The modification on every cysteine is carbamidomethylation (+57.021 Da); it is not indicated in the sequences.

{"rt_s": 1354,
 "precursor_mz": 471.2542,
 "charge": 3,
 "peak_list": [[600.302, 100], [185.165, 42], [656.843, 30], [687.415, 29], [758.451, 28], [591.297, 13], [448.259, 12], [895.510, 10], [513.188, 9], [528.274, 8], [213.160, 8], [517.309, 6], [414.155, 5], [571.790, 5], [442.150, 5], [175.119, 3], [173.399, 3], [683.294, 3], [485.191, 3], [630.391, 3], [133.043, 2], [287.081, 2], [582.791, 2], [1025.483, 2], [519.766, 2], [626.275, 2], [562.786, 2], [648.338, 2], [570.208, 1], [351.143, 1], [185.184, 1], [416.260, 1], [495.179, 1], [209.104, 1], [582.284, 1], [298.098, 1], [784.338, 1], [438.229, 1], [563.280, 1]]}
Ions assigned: 175.119 y(1) | 416.260 y(3) | 517.309 y(4) | 630.391 y(5) | 687.415 y(6) | 758.451 y(7) | 895.510 y(8) | 448.259 y(8)++ | 528.274 y(9)++ | 571.790 y(10)++ | 600.302 y(11)++ | 656.843 y(12)++ | 438.229 y(12)+++ | 213.160 b(2) | 519.766 y(9)-NH3++ | 563.280 y(10)-NH3++ | 591.297 y(11)-H2O++ | 185.165 a(2) | 209.104 int HA | 298.098 int CH | 442.150 int GSCH | 133.043 imm. C(cam)
Candidate peptides:
* VIGSCHAGLTQLR: 0.99
Mods: only the fixed ones
Monoisotopic mass: 1410.7402 Da
Mass error: +0.4 ppm
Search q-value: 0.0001
Precursor neutral mass: 1410.741 Da

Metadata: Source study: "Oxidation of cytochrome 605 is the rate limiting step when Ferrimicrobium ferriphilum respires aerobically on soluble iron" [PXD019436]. Biological source: Ferrimicrobium acidiphilum DSM 19497. Experimental condition: run type: fraction series; strain: DSM 19497; material: cells; fraction: basic reverse phase fraction 11. Protease for the digest: trypsin. Fragment spectra were generated by HCD and measured on Orbitrap Fusion.